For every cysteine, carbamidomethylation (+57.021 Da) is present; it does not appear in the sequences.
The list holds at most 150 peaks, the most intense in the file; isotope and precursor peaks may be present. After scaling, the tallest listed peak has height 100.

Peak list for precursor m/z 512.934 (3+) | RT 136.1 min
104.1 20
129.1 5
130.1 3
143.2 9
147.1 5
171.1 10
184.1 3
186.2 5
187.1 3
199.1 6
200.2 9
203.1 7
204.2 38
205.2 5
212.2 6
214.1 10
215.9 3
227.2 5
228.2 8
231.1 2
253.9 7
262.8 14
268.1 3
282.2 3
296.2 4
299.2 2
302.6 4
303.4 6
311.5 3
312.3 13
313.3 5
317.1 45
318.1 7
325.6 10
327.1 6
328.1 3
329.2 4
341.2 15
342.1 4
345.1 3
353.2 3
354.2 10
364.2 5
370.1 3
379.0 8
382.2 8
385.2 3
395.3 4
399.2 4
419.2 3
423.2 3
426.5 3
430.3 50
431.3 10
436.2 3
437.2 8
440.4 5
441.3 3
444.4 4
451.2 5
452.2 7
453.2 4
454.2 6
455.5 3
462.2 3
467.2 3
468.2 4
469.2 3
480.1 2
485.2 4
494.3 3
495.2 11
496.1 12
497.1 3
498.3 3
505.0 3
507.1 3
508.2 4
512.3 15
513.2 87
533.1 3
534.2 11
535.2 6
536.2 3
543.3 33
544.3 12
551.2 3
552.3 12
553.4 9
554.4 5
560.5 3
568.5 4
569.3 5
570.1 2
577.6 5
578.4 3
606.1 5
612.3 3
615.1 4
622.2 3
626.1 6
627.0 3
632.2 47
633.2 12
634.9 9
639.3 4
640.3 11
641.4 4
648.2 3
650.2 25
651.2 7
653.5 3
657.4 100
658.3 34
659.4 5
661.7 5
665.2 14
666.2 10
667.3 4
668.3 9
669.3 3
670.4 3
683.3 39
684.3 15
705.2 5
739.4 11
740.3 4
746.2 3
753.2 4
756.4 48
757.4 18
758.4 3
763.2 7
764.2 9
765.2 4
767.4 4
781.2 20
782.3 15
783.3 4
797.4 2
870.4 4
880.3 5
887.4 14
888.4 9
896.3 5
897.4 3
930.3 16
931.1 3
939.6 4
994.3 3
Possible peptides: {"VANS[Phospho]PTMVNLLLGK": 0.95}
Chemical formula: C64H114N17O22PS
Theoretical neutral mass: 1535.7783 Da
Bond coverage: 11 of 13
Source protein: Ankyrin repeat domain-containing protein 11 (Ankrd11, E9Q4F7)
Species: Mus musculus
Observed mass: 1535.780 Da
Order taken from the database: V1-A2, N3-S4
Fragment matches: y6+ at 657.4 | y4+ at 430.3 | y7+ at 756.4 | b6-H2O+ at 632.2 | y3+ at 317.1 | b7-H3PO4+ at 683.3 | y2+ at 204.2 | y6+ 13C at 658.3 | y5+ at 543.3 | b6+ at 650.2 | b7+ at 781.2 | imm(M) at 104.1 | y7+ 13C at 757.4 | b7-H3PO4+ 13C at 684.3 | y8+ at 887.4 | b6-H3PO4+ at 552.3 | y5+ 13C at 544.3 | y7-NH3+ at 739.4 | y9++ at 495.2 | y6-NH3+ at 640.3 | y10-H2O++ at 534.2 | b4-H3PO4+ at 354.2 | y4+ 13C at 431.3 | b2+ at 171.1 | y12-H3PO4++ at 634.9 | b3++ or a2+ at 143.2 | b7-NH3+ at 764.2 | y8+ 13C at 888.4 | b4+ at 452.2 | b6+ 13C at 651.2 | y1+ at 147.1 | b8+ at 880.3 | b5-H3PO4+ at 451.2 | b9-H3PO4+ at 896.3 | y7-NH3+ 13C at 740.3 | b7-NH3+ 13C at 765.2 | y6-NH3+ 13C at 641.4 | b9+ at 994.3 | b9-H3PO4+ 13C at 897.4

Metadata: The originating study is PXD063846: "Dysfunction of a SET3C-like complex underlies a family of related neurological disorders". Sample source (organism): Mus musculus. Proteolytic enzyme: trypsin. Fragmentation: HCD. Low-resolution MS/MS; allow 0.5 m/z on fragment masses.